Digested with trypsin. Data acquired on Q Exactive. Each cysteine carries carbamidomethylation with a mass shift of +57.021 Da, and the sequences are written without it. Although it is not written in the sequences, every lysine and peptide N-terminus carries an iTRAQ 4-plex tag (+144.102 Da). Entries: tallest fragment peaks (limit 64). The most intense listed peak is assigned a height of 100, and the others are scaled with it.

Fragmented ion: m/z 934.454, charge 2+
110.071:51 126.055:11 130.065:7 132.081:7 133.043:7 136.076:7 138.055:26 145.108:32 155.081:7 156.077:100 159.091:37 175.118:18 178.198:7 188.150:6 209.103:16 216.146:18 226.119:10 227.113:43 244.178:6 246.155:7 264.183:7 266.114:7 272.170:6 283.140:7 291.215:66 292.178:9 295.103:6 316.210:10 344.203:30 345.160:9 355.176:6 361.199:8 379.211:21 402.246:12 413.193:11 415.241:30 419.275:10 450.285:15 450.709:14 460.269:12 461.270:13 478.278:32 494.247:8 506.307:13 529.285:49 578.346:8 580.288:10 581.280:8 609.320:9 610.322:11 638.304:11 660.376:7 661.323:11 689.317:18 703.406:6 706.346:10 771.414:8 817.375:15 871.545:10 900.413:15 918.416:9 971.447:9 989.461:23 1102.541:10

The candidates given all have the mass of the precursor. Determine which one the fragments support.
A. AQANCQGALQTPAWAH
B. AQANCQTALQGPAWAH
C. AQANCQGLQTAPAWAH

B, that is, AQANCQTALQGPAWAH. Totals of matched b and y ions: 10 for A, 14 for B and 10 for C.

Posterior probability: 99%
Ions assigned:
imm. H 110.071
imm. C(cam) 133.043
intact tag 145.108
int. GP 155.081
y1 156.077
imm. W 159.091
a1 188.150
y2-H2O 209.103
b1 216.146
int. GPA 226.119
y2 227.113
int. QGP 283.140
a2 316.210
b2 344.203
int. PAW 355.176
y3 413.193
b3 415.241
b4 529.285
y5 581.280
y6 638.304
a5 661.323
b5 689.317
b6 817.375
b7-H2O 900.413
b7 918.416
b8-H2O 971.447
b8 989.461
b9 1102.541